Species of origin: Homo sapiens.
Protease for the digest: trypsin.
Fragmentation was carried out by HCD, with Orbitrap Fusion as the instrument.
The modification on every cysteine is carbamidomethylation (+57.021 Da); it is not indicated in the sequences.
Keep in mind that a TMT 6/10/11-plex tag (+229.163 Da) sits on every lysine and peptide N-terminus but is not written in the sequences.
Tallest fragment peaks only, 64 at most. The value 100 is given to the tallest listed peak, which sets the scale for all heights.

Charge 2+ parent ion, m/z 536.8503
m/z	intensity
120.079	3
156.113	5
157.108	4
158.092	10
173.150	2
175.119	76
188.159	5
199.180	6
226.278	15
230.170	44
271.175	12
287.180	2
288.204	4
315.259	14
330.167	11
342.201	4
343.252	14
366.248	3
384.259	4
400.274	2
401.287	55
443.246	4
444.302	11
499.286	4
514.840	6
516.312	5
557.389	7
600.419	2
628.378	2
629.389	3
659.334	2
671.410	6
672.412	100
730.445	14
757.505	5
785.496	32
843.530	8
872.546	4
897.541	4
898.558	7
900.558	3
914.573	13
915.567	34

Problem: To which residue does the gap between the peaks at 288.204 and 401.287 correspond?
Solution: Taking the difference yields 113.083, in agreement with leucine or isoleucine (L/I), residue mass 113.084.

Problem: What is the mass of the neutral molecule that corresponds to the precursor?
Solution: The m/z less the proton mass (1.00728), all multiplied by 2, is 1071.686 Da.

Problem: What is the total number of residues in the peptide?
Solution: 7 residues in total.

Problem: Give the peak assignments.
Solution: 175.119 (y1 +R) | 288.204 (y2 +I) | 401.287 (y3 +L) | 516.312 (y4 +D) | 730.445 (y6 +TL) | 343.252 (b1 +I) | 444.302 (b2 +T) | 557.389 (b3 +L) | 672.412 (b4 +D) | 785.496 (b5 +L) | 157.108 (y1-H2O) | 158.092 (y1-NH3) | 271.175 (y2-NH3) | 384.259 (y3-NH3) | 499.286 (y4-NH3) | 315.259 (a1) | 757.505 (a5) | 330.167 (int TLD) | 342.201 (int LDL) | 443.246 (int TLDL) | 230.170 (intact tag)

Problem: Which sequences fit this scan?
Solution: ITLDLIR
Chance of being right: 99%

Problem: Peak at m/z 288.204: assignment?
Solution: The ion y2 gives the peak at m/z 288.204; it corresponds to the last 2 residues (IR), charge 1+.